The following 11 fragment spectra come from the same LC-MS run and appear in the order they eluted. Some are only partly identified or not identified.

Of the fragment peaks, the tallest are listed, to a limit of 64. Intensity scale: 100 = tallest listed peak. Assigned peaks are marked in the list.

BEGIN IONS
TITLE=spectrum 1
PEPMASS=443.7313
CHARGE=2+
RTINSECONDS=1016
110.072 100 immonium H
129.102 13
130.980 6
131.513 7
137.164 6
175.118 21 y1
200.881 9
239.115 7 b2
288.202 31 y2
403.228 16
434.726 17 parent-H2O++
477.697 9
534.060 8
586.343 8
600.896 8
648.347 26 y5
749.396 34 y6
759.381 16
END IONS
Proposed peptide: HTMQTIR 75%

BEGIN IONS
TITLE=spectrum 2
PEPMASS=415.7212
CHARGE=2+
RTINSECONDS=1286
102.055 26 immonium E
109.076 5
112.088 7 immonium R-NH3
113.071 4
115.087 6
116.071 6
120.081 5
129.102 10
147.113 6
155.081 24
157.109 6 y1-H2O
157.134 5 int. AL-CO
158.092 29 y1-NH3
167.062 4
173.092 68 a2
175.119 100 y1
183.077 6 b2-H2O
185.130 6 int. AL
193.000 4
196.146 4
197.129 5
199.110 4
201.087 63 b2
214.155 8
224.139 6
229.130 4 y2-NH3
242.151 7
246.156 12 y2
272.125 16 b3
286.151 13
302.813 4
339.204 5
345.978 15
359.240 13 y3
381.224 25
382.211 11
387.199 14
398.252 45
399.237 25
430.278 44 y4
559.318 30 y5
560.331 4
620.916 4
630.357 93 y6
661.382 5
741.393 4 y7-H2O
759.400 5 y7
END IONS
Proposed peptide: AEAEALAR 99%

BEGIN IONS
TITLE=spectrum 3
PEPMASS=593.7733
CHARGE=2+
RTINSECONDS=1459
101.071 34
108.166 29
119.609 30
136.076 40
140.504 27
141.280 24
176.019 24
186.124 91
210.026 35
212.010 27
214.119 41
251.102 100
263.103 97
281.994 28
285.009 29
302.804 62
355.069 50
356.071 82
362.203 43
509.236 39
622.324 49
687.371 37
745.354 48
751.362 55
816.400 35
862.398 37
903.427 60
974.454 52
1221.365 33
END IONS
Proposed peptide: no confident match

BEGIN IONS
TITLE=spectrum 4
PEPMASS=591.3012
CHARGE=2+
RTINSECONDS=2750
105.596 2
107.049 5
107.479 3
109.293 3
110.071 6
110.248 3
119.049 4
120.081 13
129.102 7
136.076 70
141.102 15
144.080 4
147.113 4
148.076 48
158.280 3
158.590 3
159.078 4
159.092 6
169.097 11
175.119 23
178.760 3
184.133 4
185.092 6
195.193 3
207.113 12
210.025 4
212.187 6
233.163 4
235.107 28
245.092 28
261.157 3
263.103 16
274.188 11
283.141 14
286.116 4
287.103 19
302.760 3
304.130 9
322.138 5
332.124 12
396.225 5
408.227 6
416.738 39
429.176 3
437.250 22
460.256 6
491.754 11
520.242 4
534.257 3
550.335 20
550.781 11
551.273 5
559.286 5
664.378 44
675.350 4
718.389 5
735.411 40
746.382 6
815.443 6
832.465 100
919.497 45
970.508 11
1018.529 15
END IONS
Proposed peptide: no confident match

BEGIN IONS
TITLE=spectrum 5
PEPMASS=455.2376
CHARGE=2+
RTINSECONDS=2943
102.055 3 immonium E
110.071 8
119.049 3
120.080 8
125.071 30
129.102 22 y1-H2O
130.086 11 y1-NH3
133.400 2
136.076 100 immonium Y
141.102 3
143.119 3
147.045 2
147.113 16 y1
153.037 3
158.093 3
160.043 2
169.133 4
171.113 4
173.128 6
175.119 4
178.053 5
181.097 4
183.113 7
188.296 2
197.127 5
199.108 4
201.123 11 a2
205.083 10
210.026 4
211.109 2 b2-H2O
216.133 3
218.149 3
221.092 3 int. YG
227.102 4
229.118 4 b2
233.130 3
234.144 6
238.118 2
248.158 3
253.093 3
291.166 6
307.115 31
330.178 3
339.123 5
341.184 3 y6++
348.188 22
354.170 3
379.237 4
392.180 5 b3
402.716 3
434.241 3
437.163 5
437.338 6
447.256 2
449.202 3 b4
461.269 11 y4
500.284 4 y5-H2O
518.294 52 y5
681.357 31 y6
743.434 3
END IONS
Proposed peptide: DIYGGKEK 40%

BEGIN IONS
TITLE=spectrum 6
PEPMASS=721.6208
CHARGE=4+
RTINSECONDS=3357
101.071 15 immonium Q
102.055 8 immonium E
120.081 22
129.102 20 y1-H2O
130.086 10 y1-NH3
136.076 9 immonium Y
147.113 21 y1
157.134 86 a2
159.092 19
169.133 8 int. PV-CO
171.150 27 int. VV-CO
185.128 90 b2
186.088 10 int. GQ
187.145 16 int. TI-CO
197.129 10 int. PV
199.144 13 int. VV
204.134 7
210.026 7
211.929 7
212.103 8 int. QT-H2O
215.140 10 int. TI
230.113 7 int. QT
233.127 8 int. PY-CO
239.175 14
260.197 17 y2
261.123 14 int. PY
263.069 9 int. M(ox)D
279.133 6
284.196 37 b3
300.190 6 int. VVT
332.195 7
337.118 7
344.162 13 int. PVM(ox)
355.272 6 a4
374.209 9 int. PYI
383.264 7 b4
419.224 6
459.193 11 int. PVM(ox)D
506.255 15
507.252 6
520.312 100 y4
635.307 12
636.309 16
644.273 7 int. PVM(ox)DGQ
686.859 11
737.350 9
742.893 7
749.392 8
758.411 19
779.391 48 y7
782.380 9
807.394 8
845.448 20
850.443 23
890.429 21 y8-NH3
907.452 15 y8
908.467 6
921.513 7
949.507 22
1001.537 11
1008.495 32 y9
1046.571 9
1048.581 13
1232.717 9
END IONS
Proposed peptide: ALVVTIQEAHGLPVM(ox)DGQTQGSDPYIK 90%

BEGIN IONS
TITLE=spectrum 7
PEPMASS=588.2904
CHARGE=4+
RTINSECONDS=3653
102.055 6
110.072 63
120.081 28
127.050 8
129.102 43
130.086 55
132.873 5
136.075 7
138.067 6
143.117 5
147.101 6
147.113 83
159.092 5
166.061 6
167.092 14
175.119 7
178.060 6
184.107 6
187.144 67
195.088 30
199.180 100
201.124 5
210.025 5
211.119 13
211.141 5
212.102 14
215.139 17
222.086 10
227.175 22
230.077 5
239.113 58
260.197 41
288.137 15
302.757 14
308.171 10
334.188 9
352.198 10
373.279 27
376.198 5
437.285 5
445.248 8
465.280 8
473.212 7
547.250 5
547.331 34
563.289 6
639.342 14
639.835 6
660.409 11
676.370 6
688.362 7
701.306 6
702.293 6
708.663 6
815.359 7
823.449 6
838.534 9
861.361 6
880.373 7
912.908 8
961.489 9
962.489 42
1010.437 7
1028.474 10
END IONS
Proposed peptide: no reliable match

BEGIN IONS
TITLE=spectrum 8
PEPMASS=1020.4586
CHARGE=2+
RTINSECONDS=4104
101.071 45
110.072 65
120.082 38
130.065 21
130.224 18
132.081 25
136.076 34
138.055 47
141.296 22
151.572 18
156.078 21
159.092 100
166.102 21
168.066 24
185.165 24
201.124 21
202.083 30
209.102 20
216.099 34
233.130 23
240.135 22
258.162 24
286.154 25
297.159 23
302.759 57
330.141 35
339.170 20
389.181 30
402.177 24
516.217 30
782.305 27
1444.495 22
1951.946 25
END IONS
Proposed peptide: no peptide assigned

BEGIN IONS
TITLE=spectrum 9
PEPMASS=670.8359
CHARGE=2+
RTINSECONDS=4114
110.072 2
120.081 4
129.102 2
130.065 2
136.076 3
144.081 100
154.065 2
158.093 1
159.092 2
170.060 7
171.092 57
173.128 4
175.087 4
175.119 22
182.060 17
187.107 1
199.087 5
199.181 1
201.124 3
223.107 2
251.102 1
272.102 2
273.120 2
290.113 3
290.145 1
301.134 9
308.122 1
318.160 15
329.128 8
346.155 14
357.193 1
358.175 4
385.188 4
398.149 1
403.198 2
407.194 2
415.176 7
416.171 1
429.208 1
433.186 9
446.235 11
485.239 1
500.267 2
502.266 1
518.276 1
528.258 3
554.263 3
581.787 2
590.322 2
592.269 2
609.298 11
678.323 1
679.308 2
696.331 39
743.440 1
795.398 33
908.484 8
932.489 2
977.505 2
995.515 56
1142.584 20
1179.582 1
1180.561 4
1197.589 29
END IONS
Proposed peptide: unidentified

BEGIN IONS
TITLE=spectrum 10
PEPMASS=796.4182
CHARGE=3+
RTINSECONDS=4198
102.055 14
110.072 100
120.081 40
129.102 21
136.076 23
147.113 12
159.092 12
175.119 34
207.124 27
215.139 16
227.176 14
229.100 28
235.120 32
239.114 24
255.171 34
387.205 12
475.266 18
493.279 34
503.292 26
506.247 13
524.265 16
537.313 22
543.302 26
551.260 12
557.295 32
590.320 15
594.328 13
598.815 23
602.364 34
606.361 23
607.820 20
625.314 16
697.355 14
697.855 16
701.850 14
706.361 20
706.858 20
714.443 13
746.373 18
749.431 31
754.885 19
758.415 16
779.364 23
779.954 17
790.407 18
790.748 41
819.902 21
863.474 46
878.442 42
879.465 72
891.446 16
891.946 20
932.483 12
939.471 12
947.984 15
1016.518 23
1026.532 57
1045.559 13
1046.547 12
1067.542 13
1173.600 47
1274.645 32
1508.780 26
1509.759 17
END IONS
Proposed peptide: unknown

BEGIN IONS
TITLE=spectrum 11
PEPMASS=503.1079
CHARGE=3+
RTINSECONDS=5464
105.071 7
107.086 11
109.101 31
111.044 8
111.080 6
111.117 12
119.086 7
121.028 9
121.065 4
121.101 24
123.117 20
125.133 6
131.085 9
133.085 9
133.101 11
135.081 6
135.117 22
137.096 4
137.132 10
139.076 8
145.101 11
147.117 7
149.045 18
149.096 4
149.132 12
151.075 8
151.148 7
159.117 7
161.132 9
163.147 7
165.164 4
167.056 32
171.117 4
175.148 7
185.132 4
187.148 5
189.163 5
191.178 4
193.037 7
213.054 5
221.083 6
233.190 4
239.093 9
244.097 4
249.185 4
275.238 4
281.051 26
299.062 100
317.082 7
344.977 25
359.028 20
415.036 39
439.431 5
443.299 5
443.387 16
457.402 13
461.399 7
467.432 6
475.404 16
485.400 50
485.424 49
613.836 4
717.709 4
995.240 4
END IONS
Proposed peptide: none found

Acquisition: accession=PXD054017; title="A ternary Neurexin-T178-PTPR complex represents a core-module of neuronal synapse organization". Species listed for the study: Mus musculus and Rattus norvegicus. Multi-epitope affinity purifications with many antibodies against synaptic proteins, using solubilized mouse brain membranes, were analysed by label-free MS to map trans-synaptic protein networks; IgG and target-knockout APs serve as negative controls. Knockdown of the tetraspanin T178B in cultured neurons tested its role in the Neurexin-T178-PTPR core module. Conditions of this sample: genotype: T178B knockdown (shRNA); treatment: affinity purification with anti-PTPRS; method: Q Exactive HF-X, HCD top25. Enzyme used for proteolysis: trypsin.